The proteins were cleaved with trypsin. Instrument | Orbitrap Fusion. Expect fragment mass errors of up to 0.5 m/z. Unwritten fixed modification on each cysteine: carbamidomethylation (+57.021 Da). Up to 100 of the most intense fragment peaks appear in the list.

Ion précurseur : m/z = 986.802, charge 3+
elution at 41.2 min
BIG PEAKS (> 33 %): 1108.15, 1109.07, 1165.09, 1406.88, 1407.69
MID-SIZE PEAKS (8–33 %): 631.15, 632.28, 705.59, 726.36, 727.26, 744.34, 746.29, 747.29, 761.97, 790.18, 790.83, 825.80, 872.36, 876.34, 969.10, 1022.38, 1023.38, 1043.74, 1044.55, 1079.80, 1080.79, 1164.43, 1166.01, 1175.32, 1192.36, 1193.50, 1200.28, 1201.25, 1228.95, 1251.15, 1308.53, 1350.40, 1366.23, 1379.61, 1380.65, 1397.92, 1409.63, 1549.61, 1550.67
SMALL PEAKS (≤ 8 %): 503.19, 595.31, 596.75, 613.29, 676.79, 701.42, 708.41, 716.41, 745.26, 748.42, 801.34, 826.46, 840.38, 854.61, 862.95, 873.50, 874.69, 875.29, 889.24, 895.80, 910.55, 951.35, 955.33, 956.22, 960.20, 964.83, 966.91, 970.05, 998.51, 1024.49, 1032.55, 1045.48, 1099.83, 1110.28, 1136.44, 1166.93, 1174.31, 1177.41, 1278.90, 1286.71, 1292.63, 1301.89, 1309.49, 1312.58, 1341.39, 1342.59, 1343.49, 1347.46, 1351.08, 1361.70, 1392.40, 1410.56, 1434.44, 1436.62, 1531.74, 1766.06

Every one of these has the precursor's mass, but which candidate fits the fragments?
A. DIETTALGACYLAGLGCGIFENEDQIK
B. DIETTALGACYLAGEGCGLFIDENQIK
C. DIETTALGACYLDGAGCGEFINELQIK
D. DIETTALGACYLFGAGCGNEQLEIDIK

It's A: DIETTALGACYLAGLGCGIFENEDQIK. Counting the matched b and y ions gives 27 for A, 17 for B, 15 for C and 12 for D.

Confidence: firm, 99%
Fragment assignments: y4 = 503.19, y5 +E = 632.28, y6 +N = 746.29, y7 +E = 875.29, y8 +F = 1022.38, y10 +GI = 1192.36, y10^2 = 596.75, y11^2 +C = 676.79, y12 +G = 1409.63, y13^2 +L = 761.97, y14^2 +G = 790.83, y15^2 +A = 825.80, y18^2 +CYL = 1043.74, y19^2 +A = 1079.80, y20^2 +G = 1108.15, y22^2 +AL = 1200.28, b6 = 631.15, b7 +L = 744.34, b8 +G = 801.34, b9 +A = 872.36, b12 +CYL = 1308.53, b13 +A = 1379.61, b14 +G = 1436.62, b15 +L = 1549.61, b19^2 = 969.10, b23^2 = 1228.95, b25^2 +DQ = 1350.40, b26^2 +I = 1406.88, b6-H2O = 613.29, b7-H2O = 726.36, b11-H2O = 1177.41, y21^2 or b22^2 = 1164.43, b7 isotope = 745.26, y6 isotope = 747.29, b9 isotope = 873.50, y8 isotope = 1023.38, b12 isotope = 1309.49, b13 isotope = 1380.65, y12 isotope = 1410.56, b15 isotope = 1550.67